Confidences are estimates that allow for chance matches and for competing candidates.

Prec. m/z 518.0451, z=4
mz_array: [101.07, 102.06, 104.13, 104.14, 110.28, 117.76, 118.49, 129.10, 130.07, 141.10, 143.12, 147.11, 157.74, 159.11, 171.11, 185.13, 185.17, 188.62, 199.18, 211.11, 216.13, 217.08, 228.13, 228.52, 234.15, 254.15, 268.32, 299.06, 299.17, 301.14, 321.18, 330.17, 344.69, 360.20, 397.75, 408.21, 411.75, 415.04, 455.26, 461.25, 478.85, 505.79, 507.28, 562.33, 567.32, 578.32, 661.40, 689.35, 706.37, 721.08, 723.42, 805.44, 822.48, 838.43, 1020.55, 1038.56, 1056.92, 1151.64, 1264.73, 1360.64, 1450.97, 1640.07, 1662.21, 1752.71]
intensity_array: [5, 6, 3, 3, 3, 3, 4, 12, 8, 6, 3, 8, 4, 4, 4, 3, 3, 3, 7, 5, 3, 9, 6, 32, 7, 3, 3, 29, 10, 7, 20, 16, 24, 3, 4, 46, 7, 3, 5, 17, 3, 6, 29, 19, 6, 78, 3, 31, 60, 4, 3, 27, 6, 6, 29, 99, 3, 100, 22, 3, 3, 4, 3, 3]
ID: KK[Carbamidomethyl]PAGPSVSELIVQAVSSSK, 0.55 or K[Carbamidomethyl]KPAGPSVSELIVQAVSSSK, 0.05
Positional isomers that this scan does not fully resolve.
Observed mass: 2068.151 Da
Assigned peaks for the first candidate: 1151.64 b11, 1038.56 b10, 578.32 y6, 706.37 y7, 408.21 y4, 689.35 y7-NH3, 507.28 y5, 1020.55 b10-H2O, 805.44 y8, 344.69 y7-H2O(2+), 1264.73 b12, 321.18 y3, 330.17 internal SEL, 129.10 y1-H2O, 299.17 internal VQA, 217.08 internal SE, 147.11 y1, 411.75 b8(2+), 234.15 y2, 567.32 b11-H2O(2+), 822.48 b8, 228.13 internal VQ, 102.06 immonium E, 101.07 immonium Q, 455.26 b9(2+), 171.11 internal AV, 143.12 internal AV-CO, 216.13 y2-H2O, 723.42 b7

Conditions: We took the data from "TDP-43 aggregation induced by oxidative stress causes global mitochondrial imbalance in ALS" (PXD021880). The sample was taken from Mus musculus. The protease used was trypsin. Which instrument? Q Exactive HF. The software merged each recognised isotope cluster into one peak at charge 1.